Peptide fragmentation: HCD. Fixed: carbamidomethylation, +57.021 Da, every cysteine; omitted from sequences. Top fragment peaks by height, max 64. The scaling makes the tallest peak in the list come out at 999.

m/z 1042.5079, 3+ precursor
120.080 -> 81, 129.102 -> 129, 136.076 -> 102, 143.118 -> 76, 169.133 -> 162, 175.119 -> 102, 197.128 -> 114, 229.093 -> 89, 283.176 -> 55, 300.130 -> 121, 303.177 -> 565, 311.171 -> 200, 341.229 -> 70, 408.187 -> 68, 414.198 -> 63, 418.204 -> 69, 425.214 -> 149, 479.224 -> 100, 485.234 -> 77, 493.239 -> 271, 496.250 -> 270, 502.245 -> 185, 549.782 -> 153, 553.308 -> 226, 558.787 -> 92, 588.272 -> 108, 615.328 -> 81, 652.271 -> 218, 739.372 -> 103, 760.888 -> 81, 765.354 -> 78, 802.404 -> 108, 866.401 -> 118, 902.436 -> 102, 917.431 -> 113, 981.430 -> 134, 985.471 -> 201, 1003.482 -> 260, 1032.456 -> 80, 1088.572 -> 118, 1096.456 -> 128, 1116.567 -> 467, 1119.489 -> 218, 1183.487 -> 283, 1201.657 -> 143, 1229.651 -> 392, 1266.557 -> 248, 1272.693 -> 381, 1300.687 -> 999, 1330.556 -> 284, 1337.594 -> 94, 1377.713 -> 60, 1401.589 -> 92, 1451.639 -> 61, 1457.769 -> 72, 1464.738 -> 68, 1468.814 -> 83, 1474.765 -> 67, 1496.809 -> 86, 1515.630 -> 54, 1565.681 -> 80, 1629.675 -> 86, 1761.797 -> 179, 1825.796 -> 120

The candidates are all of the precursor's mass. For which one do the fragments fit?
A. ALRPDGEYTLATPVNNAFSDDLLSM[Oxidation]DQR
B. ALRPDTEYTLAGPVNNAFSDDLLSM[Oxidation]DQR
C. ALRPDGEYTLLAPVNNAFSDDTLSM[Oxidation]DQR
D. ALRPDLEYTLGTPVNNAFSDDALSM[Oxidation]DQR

Choice C (ALRPDGEYTLLAPVNNAFSDDTLSM[Oxidation]DQR).

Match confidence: good, 90%
Labelled peaks: {"175.12": "y1 +R", "303.18": "y2 +Q", "418.20": "y3 +D", "652.27": "y5 +SM[Oxidation]", "765.35": "y6 +L", "866.40": "y7 +T", "981.43": "y8 +D", "1096.46": "y9 +D", "1183.49": "y10 +S", "1330.56": "y11 +F", "1401.59": "y12 +A", "1515.63": "y13 +N", "1629.68": "y14 +N", "1825.80": "y16 +PV", "341.23": "b3 +ALR", "553.31": "b5 +PD", "739.37": "b7 +GE", "902.44": "b8 +Y", "1003.48": "b9 +T", "502.25": "b9 2+", "1116.57": "b10 +L", "558.79": "b10 2+", "1229.65": "b11 +L", "615.33": "b11 2+", "1300.69": "b12 +A", "1496.81": "b14 +PV", "588.27": "y5-CH4SO", "802.40": "y7-CH4SO", "917.43": "y8-CH4SO", "1032.46": "y9-CH4SO", "1119.49": "y10-CH4SO", "1266.56": "y11-CH4SO", "1337.59": "y12-CH4SO", "1451.64": "y13-CH4SO", "1565.68": "y14-CH4SO", "1761.80": "y16-CH4SO", "985.47": "b9-H2O", "493.24": "b9-H2O 2+", "549.78": "b10-H2O 2+", "1088.57": "a10", "1201.66": "a11", "1272.69": "a12", "1468.81": "a14", "169.13": "int(PV-CO)", "197.13": "int(PV)", "229.09": "int(NN)", "300.13": "int(NNA)", "311.17": "int(PVN)", "425.21": "int(PVNN)", "496.25": "int(PVNNA)", "120.08": "F immonium", "136.08": "Y immonium"}